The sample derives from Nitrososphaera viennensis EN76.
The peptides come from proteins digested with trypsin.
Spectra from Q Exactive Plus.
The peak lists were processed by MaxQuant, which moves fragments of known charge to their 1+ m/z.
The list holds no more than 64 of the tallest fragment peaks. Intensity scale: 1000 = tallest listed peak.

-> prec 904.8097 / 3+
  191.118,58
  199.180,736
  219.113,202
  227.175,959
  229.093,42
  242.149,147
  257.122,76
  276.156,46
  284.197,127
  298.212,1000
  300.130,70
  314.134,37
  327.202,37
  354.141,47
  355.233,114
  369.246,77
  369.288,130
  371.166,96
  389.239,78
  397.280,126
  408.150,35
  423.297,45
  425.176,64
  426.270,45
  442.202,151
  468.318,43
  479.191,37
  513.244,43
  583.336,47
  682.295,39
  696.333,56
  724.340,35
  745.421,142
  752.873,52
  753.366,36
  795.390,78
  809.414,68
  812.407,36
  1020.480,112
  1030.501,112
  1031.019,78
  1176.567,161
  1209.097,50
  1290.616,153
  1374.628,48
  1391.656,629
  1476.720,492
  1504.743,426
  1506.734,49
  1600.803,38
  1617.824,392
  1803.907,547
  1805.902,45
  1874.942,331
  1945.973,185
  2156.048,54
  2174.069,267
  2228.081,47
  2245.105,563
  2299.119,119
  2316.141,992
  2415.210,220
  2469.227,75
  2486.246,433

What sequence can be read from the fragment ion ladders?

With a charge of 3+, the precursor at m/z 904.8097 amounts to 2711.407 Da as a neutral molecule.

From a start of water plus a proton (19.018), the y ions read from the C-terminal end:
y2 276.156: +257.138 = a gap (could be E + K, or R + T, in either order)
y3 389.239: +113.083 = L/I
y ion 745.421: +356.182 = an open gap
y ion 1020.480: +275.059 = a gap (could be C(+57.02) + D, in either order)
y ion 1176.567: +156.087 = a gap (could be R, or G + V, in either order)
y ion 1290.616: +114.049 = N
y ion 1391.656: +101.040 = T
y ion 1504.743: +113.087 = L/I
y ion 1617.824: +113.081 = L/I
y ion 1803.907: +186.083 = W
y ion 1874.942: +71.035 = A
y ion 1945.973: +71.031 = A
y ion 2174.069: +228.096 = a gap (could be D + L/I, or E + V, or M + P, or N + N, in either order)
y ion 2245.105: +71.036 = A
y ion 2316.141: +71.036 = A
y ion 2415.210: +99.069 = V
y ion 2486.246: +71.036 = A
Intact peptide (MH+) less the final y ion: 226.17 = perhaps L/I + L/I

Reading the b ions from the N-terminus, with a proton (1.007) as the start:
b2 227.175: +226.168 = perhaps L/I + L/I
b3 298.212: +71.037 = A
b4 397.280: +99.068 = V
b5 468.318: +71.038 = A

These singly charged ions give only part of the sequence: <226.168>AVAA<228.096>AAWLLTN<156.087><275.059><356.182>L<257.138>. L is written for L/I.

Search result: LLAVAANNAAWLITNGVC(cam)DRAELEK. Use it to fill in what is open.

- LL: calculated 226.168, observed 226.168
- NN: calculated 228.086, observed 228.096
- GV: calculated 156.090, observed 156.087
- C(cam)D: calculated 275.058, observed 275.059
- RAE: calculated 356.181, observed 356.182
- EK: calculated 257.138, observed 257.138
Whole peptide: calculated 2711.406 Da, measured 2711.407.

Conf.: confident, 99%
Identified fragments:
199.180 → a2
227.175 → b2
229.093 → internal-NN
242.149 → internal-AVA
257.122 → internal-AAN
276.156 → y2
284.197 → internal-LAV
298.212 → b3
300.130 → internal-ANN
355.233 → internal-LAVA
369.288 → a4
371.166 → internal-AANN
389.239 → y3
397.280 → b4
468.318 → b5
696.333 → y12^2+
745.421 → y6
752.873 → y13^2+
809.414 → y14^2+
1020.480 → y8
1176.567 → y10
1290.616 → y11
1374.628 → y12-NH3
1391.656 → y12
1504.743 → y13
1600.803 → y14-NH3
1617.824 → y14
1803.907 → y15
1874.942 → y16
1945.973 → y17
2156.048 → y19-H2O
2174.069 → y19
2228.081 → y20-NH3
2245.105 → y20
2299.119 → y21-NH3
2316.141 → y21
2415.210 → y22
2469.227 → y23-NH3
2486.246 → y23